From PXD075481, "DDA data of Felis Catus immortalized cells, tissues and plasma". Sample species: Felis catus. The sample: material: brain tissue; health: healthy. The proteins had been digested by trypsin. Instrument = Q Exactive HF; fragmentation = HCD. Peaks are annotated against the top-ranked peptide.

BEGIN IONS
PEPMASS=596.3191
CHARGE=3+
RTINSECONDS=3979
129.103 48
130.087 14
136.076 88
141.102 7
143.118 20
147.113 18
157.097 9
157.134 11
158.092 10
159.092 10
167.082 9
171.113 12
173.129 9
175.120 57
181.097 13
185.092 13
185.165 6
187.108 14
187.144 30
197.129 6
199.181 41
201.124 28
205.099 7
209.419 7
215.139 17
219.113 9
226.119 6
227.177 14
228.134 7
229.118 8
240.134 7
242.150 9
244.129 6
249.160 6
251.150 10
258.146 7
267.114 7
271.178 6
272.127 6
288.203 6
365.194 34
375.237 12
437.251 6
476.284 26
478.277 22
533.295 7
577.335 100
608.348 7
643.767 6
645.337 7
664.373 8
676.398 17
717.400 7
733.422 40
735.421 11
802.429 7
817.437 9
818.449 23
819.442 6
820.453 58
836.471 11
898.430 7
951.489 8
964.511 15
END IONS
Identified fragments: 129.103 GV-CO internal | 157.097 GV internal | 158.092 y1-NH3 | 173.129 VT-CO internal | 175.120 y1 | 187.108 VS internal | 201.124 VT internal | 226.119 SGV-H2O internal | 228.134 b2 | 240.134 VSA-H2O internal | 244.129 SGV internal | 251.150 HL internal | 258.146 VSA internal | 271.178 y2-NH3 | 288.203 y2 | 365.194 b3 | 375.237 y3 | 437.251 HLVS internal | 476.284 y4 | 478.277 b4 | 664.373 b6 | 676.398 y6 | 717.400 b7-H2O | 733.422 y7 | 735.421 b7 | 818.449 b8-H2O | 819.442 b8-NH3 | 820.453 y8 | 836.471 b8 | 951.489 y9
Candidate: LNHLVSATMSGVTTSLR (prob. 0.99)
Elemental formula: C75H131N23O25S | Calculated monoisotopic mass: 1785.9407 Da | Error: -2.9 ppm | Explained intensity: 48% | Backbone bonds with an ion: 13 of 16 | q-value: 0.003 | Protein: Tubulin beta chain (TUBB6, A0ABI7W9I9) | Organism: Felis catus | Observed mass: 1785.935 Da | Termini: one end was not made by the enzyme